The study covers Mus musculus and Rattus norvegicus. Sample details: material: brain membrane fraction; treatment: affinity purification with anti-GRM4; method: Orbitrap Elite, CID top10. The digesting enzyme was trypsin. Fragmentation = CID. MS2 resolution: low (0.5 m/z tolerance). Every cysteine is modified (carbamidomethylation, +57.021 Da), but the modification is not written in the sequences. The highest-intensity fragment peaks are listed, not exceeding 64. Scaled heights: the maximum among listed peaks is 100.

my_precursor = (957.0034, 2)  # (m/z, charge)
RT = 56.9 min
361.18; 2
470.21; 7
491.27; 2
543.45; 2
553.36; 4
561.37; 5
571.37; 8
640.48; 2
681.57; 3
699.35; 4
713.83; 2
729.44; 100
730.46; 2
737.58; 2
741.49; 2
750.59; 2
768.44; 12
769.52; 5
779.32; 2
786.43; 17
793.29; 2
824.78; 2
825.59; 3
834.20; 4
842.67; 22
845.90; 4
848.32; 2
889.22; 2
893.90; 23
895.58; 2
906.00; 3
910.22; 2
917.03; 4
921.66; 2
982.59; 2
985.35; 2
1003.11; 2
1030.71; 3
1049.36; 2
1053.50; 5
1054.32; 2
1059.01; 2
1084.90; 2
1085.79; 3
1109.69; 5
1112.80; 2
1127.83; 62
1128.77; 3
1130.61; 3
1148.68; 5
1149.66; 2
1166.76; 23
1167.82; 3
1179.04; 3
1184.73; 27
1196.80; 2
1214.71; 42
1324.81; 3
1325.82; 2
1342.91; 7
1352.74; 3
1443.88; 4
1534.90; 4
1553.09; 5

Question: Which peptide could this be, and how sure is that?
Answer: DIQLTQSPSTLPASLGER
Estimated confidence: almost certain, 99%

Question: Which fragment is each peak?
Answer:
mz,ion
729.44,y7
1127.83,y11
1214.71,y12
1184.73,b11
1166.76,b11-H2O
842.67,y8
786.43,b7
768.44,b7-H2O
571.37,b5
1342.91,y13
470.21,b4
1109.69,y11-H2O
1553.09,b15
561.37,y5
1053.50,b10-H2O
1534.90,b15-H2O
1443.88,y14
553.36,b5-H2O
699.35,b6
681.57,b6-H2O
1030.71,y10
1167.82,b11-H2O M+1
1128.77,y11 M+1
1352.74,b13
825.59,y8-NH3
1196.80,y12-H2O
1054.32,b10-H2O M+1
730.46,y7 M+1

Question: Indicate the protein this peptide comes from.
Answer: Ig-like domain-containing protein (A0ABK0LI92, Rattus norvegicus), residues 15 to 32.

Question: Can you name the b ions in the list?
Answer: b4, b5, b6, b7, b11, b13 and b15.

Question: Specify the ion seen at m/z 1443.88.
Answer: The ion y14 accounts for m/z 1443.88: the last 14 residues (TQSPSTLPASLGER), charge 1+.

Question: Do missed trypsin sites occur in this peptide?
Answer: No, none.